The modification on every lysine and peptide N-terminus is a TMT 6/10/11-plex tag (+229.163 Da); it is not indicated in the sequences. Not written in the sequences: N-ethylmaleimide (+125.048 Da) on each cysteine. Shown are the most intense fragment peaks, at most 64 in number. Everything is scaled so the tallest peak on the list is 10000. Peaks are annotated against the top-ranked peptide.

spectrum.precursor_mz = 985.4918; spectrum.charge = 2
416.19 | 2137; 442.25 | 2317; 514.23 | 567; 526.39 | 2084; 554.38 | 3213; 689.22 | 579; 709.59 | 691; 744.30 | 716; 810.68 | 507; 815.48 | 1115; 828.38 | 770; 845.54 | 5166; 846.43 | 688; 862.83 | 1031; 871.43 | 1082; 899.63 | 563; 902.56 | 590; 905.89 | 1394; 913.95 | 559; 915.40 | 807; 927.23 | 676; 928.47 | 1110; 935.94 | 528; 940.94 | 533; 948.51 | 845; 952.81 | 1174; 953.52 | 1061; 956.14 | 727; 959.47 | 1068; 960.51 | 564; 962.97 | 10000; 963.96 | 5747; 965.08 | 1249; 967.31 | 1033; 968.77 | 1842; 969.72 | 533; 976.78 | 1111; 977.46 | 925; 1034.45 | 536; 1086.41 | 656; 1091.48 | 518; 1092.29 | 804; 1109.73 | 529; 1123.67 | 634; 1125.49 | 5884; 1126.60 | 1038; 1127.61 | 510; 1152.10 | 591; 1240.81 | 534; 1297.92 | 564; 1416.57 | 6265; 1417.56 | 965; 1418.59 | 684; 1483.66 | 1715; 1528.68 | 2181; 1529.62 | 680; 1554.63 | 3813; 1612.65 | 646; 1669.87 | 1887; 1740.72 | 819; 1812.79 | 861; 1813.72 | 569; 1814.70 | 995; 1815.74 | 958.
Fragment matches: 416.19 (y3), 514.23 (y4-NH3), 526.39 (a4), 554.38 (b4), 828.38 (y7-NH3), 845.54 (y7), 846.43 (y7 13C), 976.78 (precursor-H2O++), 977.46 (precursor-NH3++), 1091.48 (y9), 1125.49 (b8), 1126.60 (b8 13C), 1416.57 (y11), 1417.56 (y11 13C), 1554.63 (b12), 1612.65 (y13), 1669.87 (y14)
Assignment: AGPVPCMDNTVDLQR
Probability correct: 0.99
PTMs: only the fixed ones
Formula: C80[13C]4H137N22[15N]O27S2
Share of listed intensity explained: 40%
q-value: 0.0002
Protein match: Interleukin-3 receptor subunit alpha (Il3ra, P26952)
Residues: 218-232
Precursor neutral mass: 1968.969 Da
Order not shown by the fragments: P3-V4, P5-C6, M7-D8, N9-D12, L13-R15

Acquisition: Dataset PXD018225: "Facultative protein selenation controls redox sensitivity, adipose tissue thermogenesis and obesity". Organism: Mus musculus. The digest was prepared with trypsin. The instrument was LTQ Orbitrap Velos, and the fragmentation method was CID. Low-resolution MS/MS; allow 0.5 m/z on fragment masses.